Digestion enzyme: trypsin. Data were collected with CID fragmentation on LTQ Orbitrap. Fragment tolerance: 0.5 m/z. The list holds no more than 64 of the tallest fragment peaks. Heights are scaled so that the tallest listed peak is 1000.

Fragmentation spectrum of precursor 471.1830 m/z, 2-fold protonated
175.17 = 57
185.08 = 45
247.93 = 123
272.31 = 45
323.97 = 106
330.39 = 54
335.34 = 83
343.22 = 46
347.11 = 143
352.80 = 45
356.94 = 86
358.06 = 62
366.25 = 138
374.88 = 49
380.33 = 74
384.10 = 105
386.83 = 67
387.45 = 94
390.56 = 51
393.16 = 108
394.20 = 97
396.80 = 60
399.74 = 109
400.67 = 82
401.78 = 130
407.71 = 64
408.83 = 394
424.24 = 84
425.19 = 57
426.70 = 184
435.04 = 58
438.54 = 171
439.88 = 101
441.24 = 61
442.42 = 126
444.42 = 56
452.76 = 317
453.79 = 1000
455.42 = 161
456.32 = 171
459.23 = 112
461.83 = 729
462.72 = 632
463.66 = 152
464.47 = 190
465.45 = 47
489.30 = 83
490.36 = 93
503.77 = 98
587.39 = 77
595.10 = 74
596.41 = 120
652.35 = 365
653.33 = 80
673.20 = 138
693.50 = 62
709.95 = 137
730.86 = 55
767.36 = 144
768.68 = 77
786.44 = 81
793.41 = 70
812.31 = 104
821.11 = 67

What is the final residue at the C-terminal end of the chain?
Arginine (R)

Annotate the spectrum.
175.17: y1
393.16: y3
652.35: y6
767.36: y7
347.11: b3
461.83: precursor-H2O²⁺
653.33: y6 iso1

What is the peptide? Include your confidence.
C(pam)DGMASMR - 99%

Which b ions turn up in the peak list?
b3.

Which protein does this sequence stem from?
Sulfate adenylyltransferase (sat, A0ABQ0EAQ0), residues 352 to 359.